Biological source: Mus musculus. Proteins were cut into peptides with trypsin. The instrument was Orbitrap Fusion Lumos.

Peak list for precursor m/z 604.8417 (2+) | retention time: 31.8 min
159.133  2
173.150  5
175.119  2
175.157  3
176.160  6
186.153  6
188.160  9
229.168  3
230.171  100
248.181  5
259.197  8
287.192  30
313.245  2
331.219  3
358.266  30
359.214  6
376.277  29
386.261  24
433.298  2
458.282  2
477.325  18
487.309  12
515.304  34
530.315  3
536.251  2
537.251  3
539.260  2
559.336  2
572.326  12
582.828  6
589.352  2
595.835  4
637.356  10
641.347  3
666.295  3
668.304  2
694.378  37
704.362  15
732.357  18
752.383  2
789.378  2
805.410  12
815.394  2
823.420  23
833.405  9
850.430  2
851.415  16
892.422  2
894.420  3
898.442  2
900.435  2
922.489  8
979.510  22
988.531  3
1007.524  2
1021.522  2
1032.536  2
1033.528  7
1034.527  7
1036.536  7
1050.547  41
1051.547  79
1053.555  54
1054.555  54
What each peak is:
376.277: y1 +K[TMT6plex]
477.325: y2 +T
637.356: y3 +C[Carbamidomethyl]
694.378: y4 +G
823.420: y5 +E
922.489: y6 +V
287.192: b1 +[TMT6plex]-G
386.261: b2 +V
515.304: b3 +E
572.326: b4 +G
732.357: b5 +C[Carbamidomethyl]
833.405: b6 +T
805.410: y5-H2O
815.394: b6-H2O
259.197: a1
358.266: a2
487.309: a3
704.362: a5
595.835: p-H2O++
230.171: tag ion
Proposed peptide: [TMT6plex]-GVEGC[Carbamidomethyl]TK[TMT6plex] (99%)
Elemental formula: C45[13C]8H91N11[15N]2O16S | Monoisotopic mass: 1207.6637 Da | Share of listed intensity explained: 52% | Bonds covered: 6 of 6 | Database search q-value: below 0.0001 | Source protein: CD81 antigen (Cd81, P35762) | Location: 2-8 | Taxon: Mus musculus | Measured neutral mass: 1207.669 Da | Stretches of unproven order: none